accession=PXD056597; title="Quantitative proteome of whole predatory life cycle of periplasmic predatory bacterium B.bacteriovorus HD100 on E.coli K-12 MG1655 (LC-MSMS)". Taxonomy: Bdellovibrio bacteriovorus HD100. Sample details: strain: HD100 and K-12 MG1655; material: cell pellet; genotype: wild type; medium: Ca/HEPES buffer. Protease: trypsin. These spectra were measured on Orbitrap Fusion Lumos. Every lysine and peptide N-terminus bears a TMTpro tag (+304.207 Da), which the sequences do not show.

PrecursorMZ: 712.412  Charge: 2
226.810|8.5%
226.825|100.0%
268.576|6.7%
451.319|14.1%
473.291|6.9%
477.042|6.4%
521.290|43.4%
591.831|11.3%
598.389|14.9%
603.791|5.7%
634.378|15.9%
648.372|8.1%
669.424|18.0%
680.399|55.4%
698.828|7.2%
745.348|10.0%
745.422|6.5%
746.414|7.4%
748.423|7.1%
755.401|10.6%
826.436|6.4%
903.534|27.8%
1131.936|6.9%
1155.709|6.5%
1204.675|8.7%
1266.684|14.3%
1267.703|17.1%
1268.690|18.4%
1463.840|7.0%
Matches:
- TDPHAFK (prob. 95%)
Modifications: only the fixed ones
Share of listed intensity explained: 28%
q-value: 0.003
Protein: YkuD domain-containing protein (Bd1176, Q6MNR2)
Location: 181-187
Organism: Bdellovibrio bacteriovorus
Explained peaks: y1 (451.319), y2 (598.389), y3 (669.424), y5 (903.534), b2 (521.290), b4 (755.401), b5 (826.436)